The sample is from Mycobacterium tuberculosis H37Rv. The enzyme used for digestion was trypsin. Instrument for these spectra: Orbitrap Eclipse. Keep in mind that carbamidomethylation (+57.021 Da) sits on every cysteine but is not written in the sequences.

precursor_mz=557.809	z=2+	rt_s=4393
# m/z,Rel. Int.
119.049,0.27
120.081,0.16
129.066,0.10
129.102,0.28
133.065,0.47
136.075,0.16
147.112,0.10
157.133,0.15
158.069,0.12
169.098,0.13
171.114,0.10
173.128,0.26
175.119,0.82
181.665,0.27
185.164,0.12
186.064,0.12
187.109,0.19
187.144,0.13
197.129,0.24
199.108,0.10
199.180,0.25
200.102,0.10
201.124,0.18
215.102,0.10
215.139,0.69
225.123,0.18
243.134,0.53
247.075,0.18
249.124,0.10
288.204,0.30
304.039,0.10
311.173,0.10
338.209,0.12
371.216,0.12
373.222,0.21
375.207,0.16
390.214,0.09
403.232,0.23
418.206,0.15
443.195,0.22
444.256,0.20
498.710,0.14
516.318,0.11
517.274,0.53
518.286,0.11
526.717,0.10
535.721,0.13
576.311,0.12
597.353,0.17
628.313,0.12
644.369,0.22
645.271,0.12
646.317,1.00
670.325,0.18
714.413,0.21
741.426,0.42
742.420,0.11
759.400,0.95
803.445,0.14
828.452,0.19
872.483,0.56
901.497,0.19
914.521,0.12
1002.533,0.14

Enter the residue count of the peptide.
Peptide length = 9 residues.

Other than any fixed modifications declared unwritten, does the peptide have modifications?
No.

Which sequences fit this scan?
ELLLEVQDR (99%)

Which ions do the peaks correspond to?
175.119,y1
215.139,a2
225.123,b2-H2O
243.134,b2
338.209,b3-H2O
418.206,y3
517.274,y4
646.317,y5
759.400,y6
872.483,y7